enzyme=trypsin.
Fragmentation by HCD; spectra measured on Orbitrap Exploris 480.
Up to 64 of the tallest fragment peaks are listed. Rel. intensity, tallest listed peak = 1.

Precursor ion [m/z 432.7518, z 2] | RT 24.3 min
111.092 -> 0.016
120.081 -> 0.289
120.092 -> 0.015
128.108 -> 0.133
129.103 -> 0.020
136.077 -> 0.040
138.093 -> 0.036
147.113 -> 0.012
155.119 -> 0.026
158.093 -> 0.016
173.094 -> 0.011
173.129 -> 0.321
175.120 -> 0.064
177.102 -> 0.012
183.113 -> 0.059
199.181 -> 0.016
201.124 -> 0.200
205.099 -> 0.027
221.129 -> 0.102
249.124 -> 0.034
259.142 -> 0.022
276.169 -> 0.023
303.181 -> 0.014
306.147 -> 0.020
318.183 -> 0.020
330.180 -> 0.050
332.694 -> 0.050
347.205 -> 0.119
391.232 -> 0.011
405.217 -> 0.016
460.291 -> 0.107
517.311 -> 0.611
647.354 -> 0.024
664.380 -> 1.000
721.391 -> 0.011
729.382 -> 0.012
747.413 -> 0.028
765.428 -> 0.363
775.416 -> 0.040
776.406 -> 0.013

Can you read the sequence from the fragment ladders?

Precursor: m/z 432.7518; charge: 2+; neutral mass: 863.489 Da.

Stepping through the y ions from the C-terminus, beginning from water plus a proton (19.018):
y1 175.120: +156.102 = R
y2 276.169: +101.049 = T
y3 347.205: +71.036 = A
y4 460.291: +113.086 = L/I
y5 517.311: +57.020 = G
y6 664.380: +147.069 = F
y7 765.428: +101.048 = T
Delta mass, final y ion to intact peptide (MH+): 99.07 = V

The b ladder begins at 1.007 (a proton) and is read from the N-terminus:
b2 201.124: +200.117 = possibly L/I + S, or T + V
b4 405.217: +204.093 = possibly F + G

Peptide: VTFGLATR | calculated mass: 863.487 Da. These steps cannot tell L from I.

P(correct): 99%
Assigned peaks: 175.120 y1 +R; 276.169 y2 +T; 347.205 y3 +A; 460.291 y4 +L; 517.311 y5 +G; 664.380 y6 +F; 332.694 y6++; 765.428 y7 +T; 201.124 b2 +VT; 405.217 b4 +FG; 158.093 y1-NH3; 259.142 y2-NH3; 647.354 y6-NH3; 747.413 y7-H2O; 183.113 b2-H2O; 330.180 b3-H2O; 173.129 a2; 173.094 int. AT; 177.102 int. FG-CO; 205.099 int. FG; 221.129 int. TF-CO; 249.124 int. TF; 306.147 int. TFG; 318.183 int. FGL; 120.081 F immonium